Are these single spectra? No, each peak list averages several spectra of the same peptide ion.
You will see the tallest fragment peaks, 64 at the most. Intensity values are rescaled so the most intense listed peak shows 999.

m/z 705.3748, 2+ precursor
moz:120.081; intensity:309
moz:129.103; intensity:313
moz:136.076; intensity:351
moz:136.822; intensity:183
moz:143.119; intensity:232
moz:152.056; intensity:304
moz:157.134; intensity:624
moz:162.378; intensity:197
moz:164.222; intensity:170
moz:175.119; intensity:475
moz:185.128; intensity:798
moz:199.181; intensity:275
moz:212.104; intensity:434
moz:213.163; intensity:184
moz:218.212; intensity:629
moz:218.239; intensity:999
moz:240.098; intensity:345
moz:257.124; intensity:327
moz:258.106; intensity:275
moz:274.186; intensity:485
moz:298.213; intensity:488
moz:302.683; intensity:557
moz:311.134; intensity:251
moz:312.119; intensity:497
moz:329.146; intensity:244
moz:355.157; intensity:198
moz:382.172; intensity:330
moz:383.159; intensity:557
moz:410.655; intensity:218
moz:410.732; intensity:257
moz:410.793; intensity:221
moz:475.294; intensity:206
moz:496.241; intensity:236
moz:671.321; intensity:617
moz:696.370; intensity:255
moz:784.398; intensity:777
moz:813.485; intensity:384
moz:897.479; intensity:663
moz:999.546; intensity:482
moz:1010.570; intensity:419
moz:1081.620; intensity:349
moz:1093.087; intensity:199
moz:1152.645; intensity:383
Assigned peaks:
y1 +R: 175.119
y5: 671.321
y6 +L: 784.398
y7 +I: 897.479
y8 +L: 1010.570
y9 +A: 1081.620
y10 +A: 1152.645
b2 +QE: 258.106
b3 +A: 329.146
b2-18: 240.098
b3-18: 311.134
b3-17: 312.119
b4-18: 382.172
b4-17: 383.159
b5-17: 496.241
p-18^2: 696.370
int. AL-28: 157.134
int. AL: 185.128
int. ALI: 298.213
immonium F: 120.081
immonium Y: 136.076
Shortlist: {"QEAALILGEFYR": 0.99}
Chemical formula: C65H100N16O19
Calculated monoisotopic mass: 1408.7351 Da
Cleavages seen: 7 of 11

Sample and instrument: organism=Escherichia coli. MS/MS fragmentation: HCD.